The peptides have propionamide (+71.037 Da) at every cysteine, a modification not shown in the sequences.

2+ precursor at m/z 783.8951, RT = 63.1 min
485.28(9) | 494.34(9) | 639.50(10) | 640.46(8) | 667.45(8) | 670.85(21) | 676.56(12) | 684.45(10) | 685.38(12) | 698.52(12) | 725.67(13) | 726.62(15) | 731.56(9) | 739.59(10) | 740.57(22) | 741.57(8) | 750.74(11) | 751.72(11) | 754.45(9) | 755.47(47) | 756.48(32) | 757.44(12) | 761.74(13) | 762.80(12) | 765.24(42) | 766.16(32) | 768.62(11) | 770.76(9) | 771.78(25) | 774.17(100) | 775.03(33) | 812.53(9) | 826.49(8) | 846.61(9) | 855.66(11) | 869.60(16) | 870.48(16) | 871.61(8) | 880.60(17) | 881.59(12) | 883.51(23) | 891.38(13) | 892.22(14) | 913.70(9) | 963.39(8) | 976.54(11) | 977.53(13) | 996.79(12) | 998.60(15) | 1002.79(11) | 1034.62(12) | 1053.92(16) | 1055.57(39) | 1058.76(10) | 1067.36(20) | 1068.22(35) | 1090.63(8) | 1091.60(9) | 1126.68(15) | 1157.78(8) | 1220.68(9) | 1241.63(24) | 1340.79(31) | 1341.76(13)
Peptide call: ILVDAGN[Deamidated]GAGGFFAEK
Chance of being right: 99%
PTMs: deamidation on N7 | Chemical formula: C71H107N17O23 | Precursor error: +2.0 ppm | Intensity explained: 27% | From protein: Phosphohexomutase (CD630_23180, Q185J2) | Residues: 196-211 | Organism: Clostridioides difficile | Order not shown by the fragments: G11-F12, A14-K16
Peak identities: 494.34: y4; 667.45: b7-NH3; 684.45: b7; 698.52: y6; 755.47: y7; 812.53: b9; 826.49: y8; 869.60: b10; 883.51: y9; 998.60: y10; 1055.57: y11; 1126.68: y12; 1220.68: b13; 1241.63: y13; 1340.79: y14; 1341.76: y14 M+1

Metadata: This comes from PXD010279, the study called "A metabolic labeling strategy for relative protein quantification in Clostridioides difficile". This one is from Clostridioides difficile 630. Cytosolic protein from sonicated cells, 14N sample mixed 1:1 with 15N heavy standard, SDS-PAGE with 10 gel slices, in-gel trypsin digestion, iRT peptides; nanoLC C18 80 min gradient, LTQ Orbitrap Velos Pro, top-20 DDA. Experimental condition: strain: 630Δerm; material: cells; extract: cytosolic protein fraction; medium: brain heart infusion (BHI) complex medium; time: late exponential phase; internal standard: 15N-labelled cells grown on 15N-CDCM. The digestion used trypsin. Tandem mass spectra were obtained on LTQ Orbitrap Velos by means of CID fragmentation. Fragment m/z values are accurate only to about 0.5.